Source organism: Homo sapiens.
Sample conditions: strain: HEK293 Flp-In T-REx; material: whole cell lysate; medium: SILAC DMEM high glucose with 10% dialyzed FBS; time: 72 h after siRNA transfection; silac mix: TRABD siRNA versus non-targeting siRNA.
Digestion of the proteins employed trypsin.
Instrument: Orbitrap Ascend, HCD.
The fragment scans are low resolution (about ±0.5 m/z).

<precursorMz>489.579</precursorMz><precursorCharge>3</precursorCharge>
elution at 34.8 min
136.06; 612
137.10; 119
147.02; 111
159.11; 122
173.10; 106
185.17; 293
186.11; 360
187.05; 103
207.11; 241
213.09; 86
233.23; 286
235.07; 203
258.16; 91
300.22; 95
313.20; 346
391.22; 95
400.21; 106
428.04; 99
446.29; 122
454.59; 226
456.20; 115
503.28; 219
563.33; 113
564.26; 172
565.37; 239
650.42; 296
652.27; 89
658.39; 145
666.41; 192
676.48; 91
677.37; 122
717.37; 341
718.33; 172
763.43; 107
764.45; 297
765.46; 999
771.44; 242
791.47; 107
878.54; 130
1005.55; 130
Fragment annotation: [(185.17, "y1 +R[Label:13C(6)15N(4)]"), (313.20, "y2 +Q"), (658.39, "y5 +TED"), (771.44, "y6 +L"), (1005.55, "y8 +PH"), (503.28, "y8^2"), (652.27, "y11^2 +AIN"), (235.07, "b2 +YA"), (456.20, "b8^2"), (791.47, "b7-H2O"), (207.11, "a2"), (136.06, "imm Y")]
Interpretation: YAINPHLTEDQR[Label:13C(6)15N(4)] - 99%
Molecular formula: C57[13C]6H97N15[15N]4O21 | Share of listed intensity explained: 34% | Protein: RNA-binding protein NOB1 (NOB1, Q9ULX3) | Position in protein: 334-345 | Organism: Homo sapiens | Precursor neutral mass: 1465.715 Da | Residues whose order the peaks leave open: I3-N4, P5-H6, E9-D10